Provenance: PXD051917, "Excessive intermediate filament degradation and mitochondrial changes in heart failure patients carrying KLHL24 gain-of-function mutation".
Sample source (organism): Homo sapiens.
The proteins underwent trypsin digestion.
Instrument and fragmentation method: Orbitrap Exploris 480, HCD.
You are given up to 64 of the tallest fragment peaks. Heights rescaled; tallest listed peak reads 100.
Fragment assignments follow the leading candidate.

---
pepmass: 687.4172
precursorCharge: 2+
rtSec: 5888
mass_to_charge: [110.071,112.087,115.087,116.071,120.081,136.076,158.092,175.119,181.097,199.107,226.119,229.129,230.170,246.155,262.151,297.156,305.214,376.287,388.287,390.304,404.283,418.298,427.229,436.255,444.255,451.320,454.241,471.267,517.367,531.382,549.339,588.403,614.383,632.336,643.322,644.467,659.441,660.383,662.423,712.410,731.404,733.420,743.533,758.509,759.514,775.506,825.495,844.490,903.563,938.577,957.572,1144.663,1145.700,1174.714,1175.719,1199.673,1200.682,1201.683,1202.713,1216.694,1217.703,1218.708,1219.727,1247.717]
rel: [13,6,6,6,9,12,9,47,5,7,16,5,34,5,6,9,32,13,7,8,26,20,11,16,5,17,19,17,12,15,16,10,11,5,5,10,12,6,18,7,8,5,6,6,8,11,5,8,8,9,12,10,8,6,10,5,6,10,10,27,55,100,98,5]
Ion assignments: imm R-NH3 112.087 | y1-NH3+ 158.092 | y1+ 175.119 | y2-NH3+ 229.129 | y2+ 246.155 | int PQA 297.156 | cleaved tag 305.214 | b1+ 436.255 | y4-NH3+ 454.241 | y4+ 471.267 | b2+ 549.339 | b3+ 662.423 | y6+ 712.410 | b4+ 775.506 | y7+ 825.495 | b5+ 903.563 | y8+ 938.577
Likeliest peptide: [TMTpro]-MLLLQPQAR (0.99)
Elemental formula: C55[13C]7H109N15[15N]2O15S; Monoisotopic mass: 1372.8185 Da; Backbone bonds with an ion: 7 of 8; Precursor neutral mass: 1372.820 Da; Residues the ladder does not order: P6-Q7
Likely interfering peptide: [TMTpro]-LLIVSTPTAR (2+), giving y4+ 444.255 | b2+ 531.382 | y6+ 632.336 | b3+ 644.467 | y7+ 731.404 | b4+ 743.533 | y8+ 844.490 | y9+ 957.572